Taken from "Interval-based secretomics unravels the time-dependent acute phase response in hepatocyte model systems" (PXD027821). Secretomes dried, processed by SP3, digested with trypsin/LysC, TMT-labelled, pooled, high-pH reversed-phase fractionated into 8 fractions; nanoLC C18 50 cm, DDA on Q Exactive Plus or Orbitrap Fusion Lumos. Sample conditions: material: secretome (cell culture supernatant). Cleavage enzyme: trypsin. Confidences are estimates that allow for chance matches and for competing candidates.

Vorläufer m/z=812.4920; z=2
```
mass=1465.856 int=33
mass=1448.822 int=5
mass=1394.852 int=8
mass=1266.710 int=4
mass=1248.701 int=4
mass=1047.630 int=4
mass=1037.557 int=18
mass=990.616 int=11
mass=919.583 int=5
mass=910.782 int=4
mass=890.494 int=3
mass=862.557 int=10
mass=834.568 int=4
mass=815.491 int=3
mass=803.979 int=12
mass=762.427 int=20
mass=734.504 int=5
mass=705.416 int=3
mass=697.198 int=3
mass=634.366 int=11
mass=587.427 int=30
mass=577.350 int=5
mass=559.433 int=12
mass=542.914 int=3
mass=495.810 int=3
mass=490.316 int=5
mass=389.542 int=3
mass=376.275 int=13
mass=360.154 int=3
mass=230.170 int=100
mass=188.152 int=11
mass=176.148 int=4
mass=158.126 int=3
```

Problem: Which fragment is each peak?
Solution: 376.275 is y1; 490.316 is y2; 577.350 is y3; 634.366 is y4; 705.416 is y5; 762.427 is y6; 890.494 is y7; 1037.557 is y8; 587.427 is b1; 734.504 is b2; 862.557 is b3; 919.583 is b4; 990.616 is b5; 495.810 is b5++; 1047.630 is b6; 1248.701 is b8; 559.433 is a1; 834.568 is a3; 803.979 is p-NH3++; 230.170 is intact tag

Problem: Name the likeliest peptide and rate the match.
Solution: [+229.1629]-K[+229.1629]FQGAGSNK[+229.1629], almost certain, 99%

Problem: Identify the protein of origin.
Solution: Interleukin enhancer-binding factor 3 (ILF3, Q12906), residues 565 to 573.

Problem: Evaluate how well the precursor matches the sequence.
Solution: By calculation the m/z is 812.4929, which means an error of -1.1 ppm.